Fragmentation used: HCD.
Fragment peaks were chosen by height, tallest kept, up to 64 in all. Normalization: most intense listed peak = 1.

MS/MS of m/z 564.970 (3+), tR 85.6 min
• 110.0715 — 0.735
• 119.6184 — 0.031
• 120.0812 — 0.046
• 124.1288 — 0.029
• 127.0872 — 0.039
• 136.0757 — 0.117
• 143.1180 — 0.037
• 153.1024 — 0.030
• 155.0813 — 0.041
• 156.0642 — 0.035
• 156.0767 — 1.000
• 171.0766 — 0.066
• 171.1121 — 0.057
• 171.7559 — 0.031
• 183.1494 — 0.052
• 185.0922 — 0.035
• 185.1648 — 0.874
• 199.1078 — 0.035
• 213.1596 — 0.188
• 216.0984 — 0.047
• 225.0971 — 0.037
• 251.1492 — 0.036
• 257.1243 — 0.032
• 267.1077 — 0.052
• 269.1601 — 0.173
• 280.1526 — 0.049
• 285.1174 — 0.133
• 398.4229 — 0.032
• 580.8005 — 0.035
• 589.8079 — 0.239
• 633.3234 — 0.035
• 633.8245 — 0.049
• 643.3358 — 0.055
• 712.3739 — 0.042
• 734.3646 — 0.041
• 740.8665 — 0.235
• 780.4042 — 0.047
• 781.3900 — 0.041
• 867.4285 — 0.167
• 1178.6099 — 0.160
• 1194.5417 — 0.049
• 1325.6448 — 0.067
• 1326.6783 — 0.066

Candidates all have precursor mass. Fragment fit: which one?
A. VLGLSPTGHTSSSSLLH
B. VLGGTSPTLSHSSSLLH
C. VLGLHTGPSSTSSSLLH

B, namely VLGGTSPTLSHSSSLLH. Ion types: b and y; matched: 6 for A, 11 for B and 6 for C.

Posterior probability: 0.99
Peaks accounted for: 156.0767 is y1; 269.1601 is y2; 643.3358 is y6; 780.4042 is y7; 867.4285 is y8; 1178.6099 is y11; 589.8079 is y11++; 633.3234 is y12++; 712.3739 is y14++; 740.8665 is y15++; 213.1596 is b2; 251.1492 is y2-H2O; 580.8005 is y11-H2O++; 185.1648 is a2; 143.1180 is internal-LG-CO; 171.1121 is internal-LG; 185.0922 is internal-SP; 199.1078 is internal-PT; 216.0984 is internal-GGT; 225.0971 is internal-SH; 110.0715 is imm. H; 633.8245 is y12++ isotope